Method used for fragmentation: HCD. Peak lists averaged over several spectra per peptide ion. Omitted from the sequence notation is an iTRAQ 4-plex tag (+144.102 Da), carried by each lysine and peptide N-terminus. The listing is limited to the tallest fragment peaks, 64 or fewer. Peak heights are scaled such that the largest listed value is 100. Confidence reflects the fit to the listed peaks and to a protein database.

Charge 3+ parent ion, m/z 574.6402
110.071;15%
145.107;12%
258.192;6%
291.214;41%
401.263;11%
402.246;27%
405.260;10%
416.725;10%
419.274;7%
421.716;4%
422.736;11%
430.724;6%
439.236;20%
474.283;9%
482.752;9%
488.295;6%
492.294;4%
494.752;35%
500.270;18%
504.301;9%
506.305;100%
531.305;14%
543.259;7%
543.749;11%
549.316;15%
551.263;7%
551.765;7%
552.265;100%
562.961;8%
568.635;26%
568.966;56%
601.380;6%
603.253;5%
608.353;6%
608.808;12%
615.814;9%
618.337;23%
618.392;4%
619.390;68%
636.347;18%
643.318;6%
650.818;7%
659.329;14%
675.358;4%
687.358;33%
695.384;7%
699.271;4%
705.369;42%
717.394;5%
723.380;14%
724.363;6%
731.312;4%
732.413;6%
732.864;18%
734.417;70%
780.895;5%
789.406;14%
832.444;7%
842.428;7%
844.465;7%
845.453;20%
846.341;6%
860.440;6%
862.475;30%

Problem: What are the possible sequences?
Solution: IFSGSSHQDLSQK (prob. 99%)

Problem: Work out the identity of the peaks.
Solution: y1 at 291.214 | y2 at 419.274 | y3 at 506.305 | y4 at 619.390 | y5 at 734.417 | y6 at 862.475 | y7^2 at 500.270 | y10^2 at 615.814 | y11^2 at 659.329 | y12^2 at 732.864 | b1 at 258.192 | b2 at 405.260 | b3 at 492.294 | b4 at 549.316 | b5 at 636.347 | b6 at 723.380 | b7 at 860.440 | b7^2 at 430.724 | b8^2 at 494.752 | b9^2 at 552.265 | b10^2 at 608.808 | y2-H2O at 401.263 | y2-NH3 at 402.246 | y3-H2O at 488.295 | y4-H2O at 601.380 | y5-NH3 at 717.394 | y6-H2O at 844.465 | y6-NH3 at 845.453 | y6-H2O^2 at 422.736 | y11-NH3^2 at 650.818 | b3-H2O at 474.283 | b4-H2O at 531.305 | b5-H2O at 618.337 | b6-H2O at 705.369 | b7-H2O at 842.428 | b7-H2O^2 at 421.716 | b9-H2O^2 at 543.259 | b9-NH3^2 at 543.749 | b11-H2O^2 at 643.318 | a5 at 608.353 | a6 at 695.384 | a7 at 832.444 | prec-H2O^3 at 568.635 | prec-NH3^3 at 568.966 | H immonium at 110.071 | cleaved tag at 145.107

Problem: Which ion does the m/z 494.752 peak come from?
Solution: Ion b8^2 is the peak at m/z 494.752: the first 8 residues (IFSGSSHQ), charge 2+.

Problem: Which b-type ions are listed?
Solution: b1, b2, b3, b4, b5, b6, b7, b8, b9 and b10.

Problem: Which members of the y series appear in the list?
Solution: y1, y2, y3, y4, y5, y6, y7, y10, y11 and y12.